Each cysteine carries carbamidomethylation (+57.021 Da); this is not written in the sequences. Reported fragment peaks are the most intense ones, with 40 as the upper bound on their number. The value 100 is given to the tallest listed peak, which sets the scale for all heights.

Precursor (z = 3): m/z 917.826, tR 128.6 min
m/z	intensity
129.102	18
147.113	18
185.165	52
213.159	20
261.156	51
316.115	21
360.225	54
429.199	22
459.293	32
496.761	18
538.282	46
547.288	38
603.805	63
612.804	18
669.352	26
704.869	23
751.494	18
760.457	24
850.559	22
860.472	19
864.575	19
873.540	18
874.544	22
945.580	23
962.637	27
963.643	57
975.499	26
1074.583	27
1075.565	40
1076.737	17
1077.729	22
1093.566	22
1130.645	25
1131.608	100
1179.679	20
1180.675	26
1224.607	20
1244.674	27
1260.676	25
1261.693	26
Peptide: HIGLDSQAVATMLAVIGVDSLDDLAVK, probability 0.90
Modifications: none; Share of listed intensity explained: 46%; Protein match: Probable glycine dehydrogenase (decarboxylating) (gcvP, P9WN53); Residues: 11-37; Measured neutral mass: 2750.456 Da; Residues whose order the peaks leave open: H1-A10, S20-V26
Peaks accounted for:
| m/z | ion |
|---|---|
| 147.113 | y1 |
| 860.472 | y8 |
| 975.499 | y9 |
| 1074.583 | y10 |
| 1131.608 | y11 |
| 1244.674 | y12 |
| 496.761 | b10²⁺ |
| 1093.566 | b11 |
| 547.288 | b11²⁺ |
| 1224.607 | b12 |
| 612.804 | b12²⁺ |
| 669.352 | b13²⁺ |
| 704.869 | b14²⁺ |
| 129.102 | y1-H2O |
| 1075.565 | b11-H2O |
| 538.282 | b11-H2O²⁺ |
| 603.805 | b12-H2O²⁺ |
Likely also present: VIGAGKPLLIIAEDVEGEALSTLVVNK, charge 3, m/z 916.86; its peaks: b2 213.159, y2 261.156, y3 360.225, y4 459.293, y7 760.457, y8 873.540, b10 962.637, y11 1130.645

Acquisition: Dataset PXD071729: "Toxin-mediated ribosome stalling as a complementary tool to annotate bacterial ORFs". The analysed material came from Mycobacterium tuberculosis H37Rv. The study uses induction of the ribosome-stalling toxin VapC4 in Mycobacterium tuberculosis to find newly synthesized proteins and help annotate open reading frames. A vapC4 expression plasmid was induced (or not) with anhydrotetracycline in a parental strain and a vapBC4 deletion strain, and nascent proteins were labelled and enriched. Cleaved with trypsin. Instrument = Orbitrap Eclipse.